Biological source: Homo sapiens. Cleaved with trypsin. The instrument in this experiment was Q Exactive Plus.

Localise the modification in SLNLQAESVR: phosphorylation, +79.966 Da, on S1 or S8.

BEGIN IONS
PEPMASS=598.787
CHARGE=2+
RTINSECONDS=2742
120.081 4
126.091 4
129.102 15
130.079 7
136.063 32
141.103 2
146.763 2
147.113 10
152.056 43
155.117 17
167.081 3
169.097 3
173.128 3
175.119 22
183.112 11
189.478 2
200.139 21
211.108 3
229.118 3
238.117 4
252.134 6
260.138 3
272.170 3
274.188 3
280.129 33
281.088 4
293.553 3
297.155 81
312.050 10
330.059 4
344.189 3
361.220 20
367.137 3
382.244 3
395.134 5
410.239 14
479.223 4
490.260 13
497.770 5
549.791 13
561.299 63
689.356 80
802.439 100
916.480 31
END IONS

The peptide is S(ph)LNLQAESVR, with the modification on S1. The ion evidence from y5 at 561.299, y6 at 689.356 and y7 at 802.439 matches a modified S1 and not a modification on S8.

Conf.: 99%
Identified fragments:
175.12  y1
183.11  b2-98
274.19  y2
281.09  b2
297.16  b3-98
344.19  y3-17
361.22  y3
367.14  a3
395.13  b3
410.24  b4-98
490.26  y4
549.79  precursor-98^2+
561.30  y5
689.36  y6
802.44  y7
916.48  y8